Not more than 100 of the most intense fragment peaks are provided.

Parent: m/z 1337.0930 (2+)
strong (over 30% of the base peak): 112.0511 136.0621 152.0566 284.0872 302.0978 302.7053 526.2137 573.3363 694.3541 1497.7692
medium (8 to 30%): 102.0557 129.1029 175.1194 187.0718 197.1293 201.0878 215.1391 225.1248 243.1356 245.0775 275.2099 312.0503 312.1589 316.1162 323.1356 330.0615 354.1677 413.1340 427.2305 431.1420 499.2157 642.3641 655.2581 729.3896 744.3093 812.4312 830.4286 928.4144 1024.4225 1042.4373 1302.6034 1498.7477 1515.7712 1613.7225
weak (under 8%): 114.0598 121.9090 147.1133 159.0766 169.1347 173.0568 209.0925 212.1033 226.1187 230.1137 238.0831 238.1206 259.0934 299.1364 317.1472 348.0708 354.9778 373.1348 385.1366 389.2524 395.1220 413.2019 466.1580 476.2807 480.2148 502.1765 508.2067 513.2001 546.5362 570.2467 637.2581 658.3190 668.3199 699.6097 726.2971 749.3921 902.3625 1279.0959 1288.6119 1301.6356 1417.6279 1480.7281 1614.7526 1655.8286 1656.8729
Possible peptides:
- ELEGDEAGTGTPVDTSSVTSS(ph)PSNKK (fairly high, 95%)
Mods: phosphorylation on S21 | Precursor mass error: +0.5 ppm | Explained intensity: 48% | Backbone bonds with an ion: 12 of 25 | Residues whose order the peaks leave open: E1-L2, E3-A7, G8-T9, G10-T11, P12-V13, T15-V18, T19-S21
Peak assignments: [(102.0557, "a1"), (129.1029, "y1-H2O"), (147.1133, "y1"), (212.1033, "internal-AGT-H2O"), (215.1391, "a2"), (225.1248, "b2-H2O"), (230.1137, "internal-AGT"), (243.1356, "b2"), (275.2099, "y2"), (284.0872, "internal-EGD-H2O"), (299.1364, "internal-PSN"), (302.0978, "internal-EGD"), (312.1589, "internal-PVD"), (316.1162, "internal-DEA"), (317.1472, "internal-GTGT"), (354.1677, "b3-H2O"), (373.1348, "internal-GDEA"), (389.2524, "y3"), (413.2019, "internal-TPVD"), (427.2305, "internal-PSNK"), (431.1420, "internal-EGDE"), (476.2807, "y4"), (526.2137, "b5-H2O"), (573.3363, "y5"), (642.3641, "y6-H3PO4"), (655.2581, "b6-H2O"), (726.2971, "b7-H2O"), (729.3896, "y7-H3PO4"), (744.3093, "b7"), (830.4286, "y8-H3PO4"), (902.3625, "b9"), (928.4144, "y8"), (1042.4373, "b11-H2O"), (1302.6034, "y12"), (1417.6279, "y13"), (1515.7712, "y15-H3PO4"), (1613.7225, "y15"), (1614.7526, "y15 isotope")]

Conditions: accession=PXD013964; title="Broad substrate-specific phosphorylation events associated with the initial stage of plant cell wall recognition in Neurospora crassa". The origin of the sample is Neurospora crassa. Sample conditions: strain: FGSC 2489; genotype: wild type; medium: Vogel's salts, pre-grown on 2% sucrose; treatment: D-galacturonic acid + L-rhamnose; dose: 1 mM each; time: 2 minute; extract: IMAC phosphopeptide enrichment. Source instrument: Q Exactive.